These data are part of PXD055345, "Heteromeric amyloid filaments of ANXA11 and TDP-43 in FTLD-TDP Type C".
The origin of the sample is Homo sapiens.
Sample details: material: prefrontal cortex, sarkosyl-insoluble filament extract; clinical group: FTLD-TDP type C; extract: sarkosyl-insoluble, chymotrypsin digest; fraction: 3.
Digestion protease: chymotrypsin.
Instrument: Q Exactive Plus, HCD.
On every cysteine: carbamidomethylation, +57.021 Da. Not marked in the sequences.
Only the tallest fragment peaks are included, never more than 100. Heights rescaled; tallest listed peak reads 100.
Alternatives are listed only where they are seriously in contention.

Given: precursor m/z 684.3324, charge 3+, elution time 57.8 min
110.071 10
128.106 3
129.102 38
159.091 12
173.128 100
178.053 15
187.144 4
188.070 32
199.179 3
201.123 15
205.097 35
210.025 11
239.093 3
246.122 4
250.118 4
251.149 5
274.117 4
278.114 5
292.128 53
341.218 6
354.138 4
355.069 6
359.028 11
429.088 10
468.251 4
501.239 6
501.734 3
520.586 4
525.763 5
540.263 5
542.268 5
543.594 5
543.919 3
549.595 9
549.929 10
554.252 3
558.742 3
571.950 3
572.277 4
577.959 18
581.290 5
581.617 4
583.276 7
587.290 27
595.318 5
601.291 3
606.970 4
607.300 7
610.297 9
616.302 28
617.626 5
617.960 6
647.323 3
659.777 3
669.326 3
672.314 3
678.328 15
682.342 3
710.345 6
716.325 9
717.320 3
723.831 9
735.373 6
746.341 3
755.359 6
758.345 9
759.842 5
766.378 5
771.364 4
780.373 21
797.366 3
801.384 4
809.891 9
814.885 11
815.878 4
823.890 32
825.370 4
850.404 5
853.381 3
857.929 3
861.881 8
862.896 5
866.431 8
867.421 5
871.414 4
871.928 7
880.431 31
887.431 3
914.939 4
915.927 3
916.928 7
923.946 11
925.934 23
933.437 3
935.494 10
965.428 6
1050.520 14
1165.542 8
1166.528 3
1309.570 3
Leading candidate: SIKSRFTDDDKTDHLSW
Posterior probability: 99%
Competing matches: nothing close
Chemical formula: C89H135N25O31
Precursor mass error: -0.1 ppm
Intensity explained: 50%
Cleavages seen: 10 of 16
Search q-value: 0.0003
Protein's organism: Homo sapiens
Measured neutral mass: 2049.975 Da
Peak annotations: 110.071 Imm-H | 159.091 Imm-W | 173.128 a2 | 201.123 b2 | 205.097 y1 | 251.149 internal HL | 274.117 y2-18 | 292.128 y2 | 354.138 internal TDH | 468.251 b8(2+) | 501.239 y8(2+) | 525.763 b9(2+) | 542.268 y4 | 583.276 b10(2+) | 617.626 y15(3+) | 617.960 y15(3+) 13C | 647.323 b11(2+) | 678.328 prec-18(3+) | 755.359 b13(2+) | 758.345 y6 | 814.885 b14-18(2+) | 823.890 b14(2+) | 853.381 y14-17(2+) | 861.881 y14(2+) | 880.431 b15(2+) | 914.939 b16-18(2+) | 916.928 y15-18(2+) | 923.946 b16(2+) | 925.934 y15(2+) | 935.494 b8 | 1050.520 b9 | 1165.542 b10